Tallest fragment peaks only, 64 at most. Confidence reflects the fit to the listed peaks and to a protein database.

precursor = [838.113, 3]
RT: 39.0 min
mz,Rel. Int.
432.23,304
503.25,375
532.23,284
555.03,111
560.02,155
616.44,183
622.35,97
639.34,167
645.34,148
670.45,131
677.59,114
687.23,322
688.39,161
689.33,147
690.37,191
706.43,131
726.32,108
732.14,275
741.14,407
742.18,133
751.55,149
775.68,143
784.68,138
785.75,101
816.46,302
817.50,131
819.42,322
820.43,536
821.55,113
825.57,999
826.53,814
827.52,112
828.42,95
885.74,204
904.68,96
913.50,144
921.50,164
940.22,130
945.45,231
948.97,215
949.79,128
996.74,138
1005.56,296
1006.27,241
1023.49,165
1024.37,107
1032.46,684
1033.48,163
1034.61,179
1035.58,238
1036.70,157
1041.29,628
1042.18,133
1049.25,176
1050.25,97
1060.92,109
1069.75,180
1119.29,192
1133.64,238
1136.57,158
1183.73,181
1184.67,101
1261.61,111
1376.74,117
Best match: VLTRQNLPTIDQTSEEALAGVEK
Match probability: 0.99
Formula: C107H182N30O39 | Theoretical neutral mass: 2511.3180 Da | Matched intensity: 52% | Bonds covered: 15 of 22 | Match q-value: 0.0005 | From protein: Transketolase (tkt, P45694) | Residues: 517-539 | Species: Bacillus subtilis | Observed mass: 2511.317 Da | Specificity: one end was not made by the enzyme | Order not fixed by the main ion series: V1-L7, P8-T9
Annotated peaks: 432.23 y4 | 503.25 y5 | 616.44 y6 | 687.23 y7 | 816.46 y8 | 945.45 y9 | 1032.46 y10 | 1133.64 y11 | 1261.61 y12 | 1376.74 y13 | 825.57 b7 | 1023.49 b9 | 1136.57 b10 | 690.37 b12^2 | 741.14 b13^2 | 784.68 b14^2 | 913.50 b16^2 | 1041.29 b19^2 | 1069.75 b20^2 | 1119.29 b21^2 | 1183.73 b22^2 | 948.97 b17^2 or y18-H2O^2 | 1005.56 b18^2 or b9-H2O | 688.39 y7 iso1 | 817.50 y8 iso1 | 1024.37 b9 iso1 | 1033.48 y10 iso1

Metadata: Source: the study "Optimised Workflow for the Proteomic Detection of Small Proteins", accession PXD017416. The sample is from Bacillus subtilis subsp. subtilis str. 168. Sample details: strain: 168 trp+; material: cells (intracellular proteins); extract: Lys-C digest; method: LTQ Orbitrap Elite, CID. The fragments were produced by CID. Fragments were measured at unit resolution, so match them within 0.5 m/z.